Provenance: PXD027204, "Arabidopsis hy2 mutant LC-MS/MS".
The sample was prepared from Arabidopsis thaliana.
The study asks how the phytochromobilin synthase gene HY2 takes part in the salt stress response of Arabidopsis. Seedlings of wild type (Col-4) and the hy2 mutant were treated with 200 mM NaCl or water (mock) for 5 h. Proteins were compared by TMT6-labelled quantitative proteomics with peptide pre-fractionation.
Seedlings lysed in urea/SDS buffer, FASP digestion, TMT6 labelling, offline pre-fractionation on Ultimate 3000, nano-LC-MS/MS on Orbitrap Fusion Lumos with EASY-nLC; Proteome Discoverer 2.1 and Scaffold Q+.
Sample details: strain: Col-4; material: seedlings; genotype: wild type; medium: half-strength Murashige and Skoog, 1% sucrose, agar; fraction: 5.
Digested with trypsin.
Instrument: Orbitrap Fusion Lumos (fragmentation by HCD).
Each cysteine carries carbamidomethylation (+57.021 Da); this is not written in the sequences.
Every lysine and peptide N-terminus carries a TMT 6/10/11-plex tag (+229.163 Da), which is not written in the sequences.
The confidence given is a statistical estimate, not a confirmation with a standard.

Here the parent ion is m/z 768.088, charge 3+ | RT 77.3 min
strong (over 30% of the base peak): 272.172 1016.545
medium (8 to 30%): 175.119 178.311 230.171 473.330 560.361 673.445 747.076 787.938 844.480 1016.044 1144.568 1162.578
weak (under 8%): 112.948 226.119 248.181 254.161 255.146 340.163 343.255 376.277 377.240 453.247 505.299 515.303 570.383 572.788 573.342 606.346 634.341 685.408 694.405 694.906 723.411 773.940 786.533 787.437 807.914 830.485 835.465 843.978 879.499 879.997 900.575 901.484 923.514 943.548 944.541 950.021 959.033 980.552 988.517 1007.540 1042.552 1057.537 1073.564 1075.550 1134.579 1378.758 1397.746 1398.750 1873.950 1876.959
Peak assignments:
- 175.12: y1
- 230.17: cleaved tag
- 254.16: y2-18
- 255.15: y2-17
- 272.17: y2
- 377.24: b1
- 505.30: b2
- 573.34: b6^2+
- 606.35: a3
- 634.34: b3
- 694.41: b8^2+
- 694.91: b8^2+ M+1
- 787.44: b10^2+
- 835.47: b11-17^2+
- 843.98: b11^2+
- 879.50: b12^2+
- 950.02: b14-17^2+
- 1007.54: b15-17^2+
- 1016.04: b15^2+
Candidates:
1. FQEPGKIEGEIASADPR | 0.99
Modified residues: only the fixed ones
Elemental formula: C96[13C]8H166N24[15N]2O32
Calculated mass: 2301.2371 Da
Matched intensity: 38%